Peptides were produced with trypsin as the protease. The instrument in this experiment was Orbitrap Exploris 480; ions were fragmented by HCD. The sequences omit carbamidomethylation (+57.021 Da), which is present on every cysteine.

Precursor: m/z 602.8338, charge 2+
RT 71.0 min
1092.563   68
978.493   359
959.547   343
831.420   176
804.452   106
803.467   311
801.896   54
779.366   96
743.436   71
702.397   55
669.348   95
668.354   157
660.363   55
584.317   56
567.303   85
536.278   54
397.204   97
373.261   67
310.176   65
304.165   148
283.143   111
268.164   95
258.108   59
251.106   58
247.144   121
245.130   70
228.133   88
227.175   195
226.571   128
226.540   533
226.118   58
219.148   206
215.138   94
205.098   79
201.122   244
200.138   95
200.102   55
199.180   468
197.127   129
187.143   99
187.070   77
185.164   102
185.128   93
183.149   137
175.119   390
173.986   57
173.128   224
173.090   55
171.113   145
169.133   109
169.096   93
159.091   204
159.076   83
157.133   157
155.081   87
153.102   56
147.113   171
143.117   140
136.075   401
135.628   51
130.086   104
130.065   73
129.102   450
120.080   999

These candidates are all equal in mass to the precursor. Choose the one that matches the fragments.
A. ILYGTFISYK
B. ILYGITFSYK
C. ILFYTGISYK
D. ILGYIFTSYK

C, i.e. ILFYTGISYK.

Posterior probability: 99%
Annotated peaks: 120.080: Imm-F, 129.102: y1-H2O, 130.086: y1-NH3, 136.075: Imm-Y, 147.113: y1, 199.180: a2, 227.175: b2, 310.176: y2, 397.204: y3, 567.303: y5, 668.354: y6, 831.420: y7, 978.493: y8